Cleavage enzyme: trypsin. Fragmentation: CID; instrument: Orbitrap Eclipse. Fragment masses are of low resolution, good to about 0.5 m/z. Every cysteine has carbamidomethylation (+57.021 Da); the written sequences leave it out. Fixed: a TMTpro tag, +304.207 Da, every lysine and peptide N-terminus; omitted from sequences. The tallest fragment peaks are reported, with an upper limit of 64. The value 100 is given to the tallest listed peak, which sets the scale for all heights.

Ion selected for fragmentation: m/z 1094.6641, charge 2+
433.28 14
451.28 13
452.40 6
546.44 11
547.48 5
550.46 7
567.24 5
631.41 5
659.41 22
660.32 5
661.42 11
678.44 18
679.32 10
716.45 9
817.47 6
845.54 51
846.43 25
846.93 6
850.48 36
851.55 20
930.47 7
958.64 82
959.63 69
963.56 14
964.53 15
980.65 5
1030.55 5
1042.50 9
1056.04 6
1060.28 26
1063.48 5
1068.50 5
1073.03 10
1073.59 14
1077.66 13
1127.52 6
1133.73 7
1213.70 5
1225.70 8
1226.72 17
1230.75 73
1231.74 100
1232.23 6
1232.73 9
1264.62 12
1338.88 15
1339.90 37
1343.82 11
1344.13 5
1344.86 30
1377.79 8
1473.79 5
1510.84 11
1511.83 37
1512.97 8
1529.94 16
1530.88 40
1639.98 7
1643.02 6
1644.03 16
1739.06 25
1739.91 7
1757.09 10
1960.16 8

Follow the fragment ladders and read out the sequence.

The precursor at m/z 1094.6641 with charge 2+ has a neutral mass of 2187.314 Da.

y series read C-terminus first; origin at water plus a proton (19.018):
y1 451.28: +432.26 = K(+304.21)
y2 550.46: +99.18 = V
y3 678.44: +127.98 = Q
y5 850.48: +172.04 = a gap that fits A + T, or D + G (order open)
y6 963.56: +113.08 = L/I
y8 1133.73: +170.17 = a gap that fits A + V, or G + L/I (order open)
y9 1230.75: +97.02 = P
y10 1343.82: +113.07 = L/I
y? 1529.94: +186.12 = a gap that fits W, or A + D, or E + G, or S + V (order open)
y? 1643.02: +113.08 = L/I
Whole peptide (MH+) minus the last y ion: 545.30 = a gap that fits L/I + Q, after taking off the terminal +304.21 (order open)

b series (read from the N-terminus; start 1.007, a proton):
b1 433.28: +432.27 = Q with the terminal +304.21
b2 546.44: +113.16 = L/I
b3 659.41: +112.97 = L/I
b4 716.45: +57.04 = G
b5 845.54: +129.09 = E
b6 958.64: +113.10 = L/I
b? 1225.70: +267.06 = a stretch that the mass alone does not identify
b? 1338.88: +113.18 = L/I
b? 1510.84: +171.96 = a gap that fits A + T, or D + G (order open)
From the end of the b ladder to the whole peptide (MH+, less water): 659.47 = a stretch that the mass alone does not identify

Putting the steps together: QLLGELP[170.17]L[171.96]QVK. This is not a full sequence. L = Leu or Ile.

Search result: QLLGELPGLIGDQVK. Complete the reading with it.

GL weighs 170.106, for the gap of 170.17.
GD weighs 172.048, for the gap of 171.96.
Peptide mass: 2187.312 Da (calculated).

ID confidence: firm, 99%
Fragment annotation:
b1	433.28
y1	451.28
b2	546.44
b2+i	547.48
y2	550.46
y8^2	567.24
a3	631.41
b3	659.41
b3+i	660.32
y3-17	661.42
y3	678.44
b4	716.45
a5	817.47
b5	845.54
b5+i	846.43
y5	850.48
y5+i	851.55
a6	930.47
b6	958.64
y6	963.56
y8	1133.73
y9-17	1213.70
b9	1225.70
y9	1230.75
b10	1338.88
y10	1343.82
b11-18	1377.79
b12	1510.84
y12	1529.94
y13	1643.02
y14-17	1739.06
y14-17+i	1739.91